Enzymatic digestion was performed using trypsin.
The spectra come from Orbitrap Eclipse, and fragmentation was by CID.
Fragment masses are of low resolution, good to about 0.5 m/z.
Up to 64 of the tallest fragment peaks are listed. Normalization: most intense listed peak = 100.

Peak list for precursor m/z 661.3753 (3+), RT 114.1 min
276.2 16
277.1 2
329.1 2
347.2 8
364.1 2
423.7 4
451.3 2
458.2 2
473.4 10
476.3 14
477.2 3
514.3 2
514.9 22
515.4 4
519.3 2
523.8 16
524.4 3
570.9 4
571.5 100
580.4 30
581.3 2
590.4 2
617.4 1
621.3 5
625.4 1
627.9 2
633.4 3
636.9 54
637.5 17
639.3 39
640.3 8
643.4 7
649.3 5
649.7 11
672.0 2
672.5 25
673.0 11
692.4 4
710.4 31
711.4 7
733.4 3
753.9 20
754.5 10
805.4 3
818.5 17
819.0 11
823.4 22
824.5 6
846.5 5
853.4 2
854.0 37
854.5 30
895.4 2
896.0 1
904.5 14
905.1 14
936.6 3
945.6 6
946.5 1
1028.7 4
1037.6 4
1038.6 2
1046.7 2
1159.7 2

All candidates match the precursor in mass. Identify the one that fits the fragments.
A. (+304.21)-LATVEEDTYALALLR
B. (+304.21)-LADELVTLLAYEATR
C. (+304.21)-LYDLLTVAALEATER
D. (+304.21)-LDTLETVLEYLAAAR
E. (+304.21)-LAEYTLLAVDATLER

Option B: (+304.21)-LADELVTLLAYEATR. Matched fragment ions of the b and y series: 3 for A, 15 for B, 3 for C, 0 for D and 0 for E.

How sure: 99%
Assigned peaks:
276.2 → y2
347.2 → y3
473.4 → b6²⁺
476.3 → y4
477.2 → y4 M+1
514.9 → b7-H2O²⁺
519.3 → y9²⁺
523.8 → b7²⁺
571.5 → b8-H2O²⁺
580.4 → b8²⁺
621.3 → y5-H2O
636.9 → b9²⁺
639.3 → y5
640.3 → y5 M+1
672.5 → b10²⁺
692.4 → y6-H2O
710.4 → y6
711.4 → y6 M+1
733.4 → b4
753.9 → b11²⁺
805.4 → y7-H2O
818.5 → b12²⁺ or a5
823.4 → y7
824.5 → y7 M+1
846.5 → b5
854.0 → b13²⁺
904.5 → b14²⁺
936.6 → y8
945.6 → b6
946.5 → b6 M+1
1028.7 → b7-H2O
1037.6 → y9
1038.6 → y9 M+1
1159.7 → b8